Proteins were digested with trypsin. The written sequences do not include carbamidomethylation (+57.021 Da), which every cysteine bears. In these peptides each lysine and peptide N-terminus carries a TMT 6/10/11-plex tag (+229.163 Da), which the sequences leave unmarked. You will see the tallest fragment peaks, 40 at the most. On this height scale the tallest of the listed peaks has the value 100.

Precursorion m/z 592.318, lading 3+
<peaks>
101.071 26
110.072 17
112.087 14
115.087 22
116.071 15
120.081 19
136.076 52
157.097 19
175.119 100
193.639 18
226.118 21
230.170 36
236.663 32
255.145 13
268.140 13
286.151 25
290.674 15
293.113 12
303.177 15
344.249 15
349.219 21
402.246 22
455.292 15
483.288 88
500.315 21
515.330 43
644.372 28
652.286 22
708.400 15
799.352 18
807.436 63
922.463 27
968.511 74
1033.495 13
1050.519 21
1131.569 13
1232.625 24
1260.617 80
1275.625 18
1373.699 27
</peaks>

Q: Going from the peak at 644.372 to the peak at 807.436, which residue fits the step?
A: The gap comes to 163.064. The residue that fits is tyrosine (Y), residue mass 163.063.

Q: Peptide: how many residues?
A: Residues: 12.

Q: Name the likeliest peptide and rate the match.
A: RNPQQDYELVQR
Probability: 99%
Competing matches: nothing close

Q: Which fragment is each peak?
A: Imm-Q 101.071, Imm-R-NH3 112.087, Imm-Y 136.076, y1 175.119, b1++ 193.639, PQ internal 226.118, cleaved tag 230.170, y2-NH3 286.151, b3-NH3++ 290.674, YE internal 293.113, y2 303.177, y3 402.246, b2-NH3 483.288, b2 500.315, y4 515.330, y5 644.372, b4-NH3 708.400, y6 807.436, y7 922.463, b6 968.511, y8-NH3 1033.495, y8 1050.519, b7 1131.569, a8 1232.625, b8 1260.617, y10 1275.625, b9 1373.699

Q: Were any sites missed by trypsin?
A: It contains 1, located after R1.

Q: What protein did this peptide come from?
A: Mitogen-activated protein kinase kinase kinase kinase 5 (MAP4K5, Q9Y4K4), residues 14 to 25.

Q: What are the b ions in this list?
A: b1, b2, b6, b7, b8 and b9.